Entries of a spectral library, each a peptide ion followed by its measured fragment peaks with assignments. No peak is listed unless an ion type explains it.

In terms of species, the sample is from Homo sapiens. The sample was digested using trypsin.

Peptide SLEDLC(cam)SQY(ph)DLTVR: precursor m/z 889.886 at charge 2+
-----
445.200  14 b4
540.264  3 b5-H2O
558.276  25 b5
603.345  5 y5
667.801  9 y10++
700.300  8 b6-H2O
716.804  4 y11-NH3++
725.315  4 y11++
780.821  3 y12-H2O++
805.337  6 b7
846.380  10 y6
880.877  9 precursor-H2O++
881.377  15 precursor-NH3++
974.428  7 y7
1061.467  33 y8
1221.504  17 y9
1578.645  21 y12
1778.766  100 precursor
-----
Confidence: secure, 99%

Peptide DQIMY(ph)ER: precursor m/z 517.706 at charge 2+
-----
244.094  5 b2
304.165  2 y2
339.171  2 b3-H2O
357.179  3 b3
396.160  2 y5++
504.123  2 internal MY(ph)E
530.159  3 y3-NH3
547.192  30 y3
660.215  6 y4-H2O
678.232  78 y4
773.303  5 y5-H2O
791.317  100 y5
902.350  13 y6-NH3
-----
Confidence: secure, 99%